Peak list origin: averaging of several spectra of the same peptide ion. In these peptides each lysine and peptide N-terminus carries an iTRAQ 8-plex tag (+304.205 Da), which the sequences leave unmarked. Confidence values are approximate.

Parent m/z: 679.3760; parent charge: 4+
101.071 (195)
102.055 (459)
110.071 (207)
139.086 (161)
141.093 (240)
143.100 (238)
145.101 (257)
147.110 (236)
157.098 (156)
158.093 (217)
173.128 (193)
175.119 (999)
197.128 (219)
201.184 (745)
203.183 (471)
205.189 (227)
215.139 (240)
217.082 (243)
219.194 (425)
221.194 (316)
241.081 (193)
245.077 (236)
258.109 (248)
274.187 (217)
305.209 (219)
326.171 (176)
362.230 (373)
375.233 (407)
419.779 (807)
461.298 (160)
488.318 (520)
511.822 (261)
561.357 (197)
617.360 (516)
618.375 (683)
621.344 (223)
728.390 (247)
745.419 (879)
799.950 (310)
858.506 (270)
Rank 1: TKPSVNFTDEEIQELTVR
Confidence in the match: 0.99
Other possibilities: none close
Chemical formula: C105[13C]14H196N30[15N]2O39 | Calculated monoisotopic mass: 2713.4748 Da | Bonds covered: 12 of 17 | From protein: Malate dehydrogenase, chloroplastic (At3g47520, Q9SN86) | Residues: 270-287 | Protein's organism: Arabidopsis thaliana
Peak assignments:
y(1) 175.119
y(6) 745.419
b(2)²⁺ 419.779
b(6)²⁺ 618.375
y(4) 488.318
y(5) 617.360
imm(E) 102.055
y(3) 375.233
b(9)²⁺ 799.950
y(7) 858.506
b(4)²⁺ 511.822
int QE 258.109
y(6)-NH3 728.390
int TD 217.082
int LT 215.139
int DE 245.077
int LT-H2O 197.128
intact tag 305.209
y(2) 274.187
y(1)-NH3 158.093
b(5)²⁺ 561.357
imm(Q) 101.071

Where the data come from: The origin of the sample is Arabidopsis thaliana. The experiment used HCD for fragmentation.